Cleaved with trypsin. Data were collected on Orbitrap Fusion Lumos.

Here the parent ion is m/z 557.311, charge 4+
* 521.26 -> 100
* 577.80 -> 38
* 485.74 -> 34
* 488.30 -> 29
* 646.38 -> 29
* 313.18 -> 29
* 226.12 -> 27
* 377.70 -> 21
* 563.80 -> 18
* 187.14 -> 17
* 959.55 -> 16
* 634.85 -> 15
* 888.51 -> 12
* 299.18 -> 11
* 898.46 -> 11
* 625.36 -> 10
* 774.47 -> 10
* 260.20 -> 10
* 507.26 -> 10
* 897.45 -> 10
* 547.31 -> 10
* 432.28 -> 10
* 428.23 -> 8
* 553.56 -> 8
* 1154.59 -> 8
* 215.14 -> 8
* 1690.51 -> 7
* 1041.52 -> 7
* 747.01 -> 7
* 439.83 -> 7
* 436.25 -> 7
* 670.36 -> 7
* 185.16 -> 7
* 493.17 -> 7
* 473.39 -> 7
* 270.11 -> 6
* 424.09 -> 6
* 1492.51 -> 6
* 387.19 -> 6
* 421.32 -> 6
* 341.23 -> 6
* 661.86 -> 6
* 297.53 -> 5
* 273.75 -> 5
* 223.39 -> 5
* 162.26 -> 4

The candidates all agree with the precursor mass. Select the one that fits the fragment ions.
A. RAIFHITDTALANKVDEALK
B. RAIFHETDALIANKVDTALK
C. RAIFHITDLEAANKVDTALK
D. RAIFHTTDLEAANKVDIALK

The answer is B, RAIFHETDALIANKVDTALK.

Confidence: high
Peak annotations: 521.26 -> b_9++, 577.80 -> b_10++, 485.74 -> b_8++, 488.30 -> b_4, 646.38 -> y_6, 313.18 -> b_5++, 377.70 -> b_6++, 959.55 -> y_9, 888.51 -> y_8, 625.36 -> b_5, 774.47 -> y_7, 260.20 -> y_2, 547.31 -> y_5, 432.28 -> y_4, 428.23 -> b_7++, 1154.59 -> b_10, 1041.52 -> b_9, 436.25 -> y_8-NH3++, 387.19 -> internal-VDTA, 341.23 -> b_3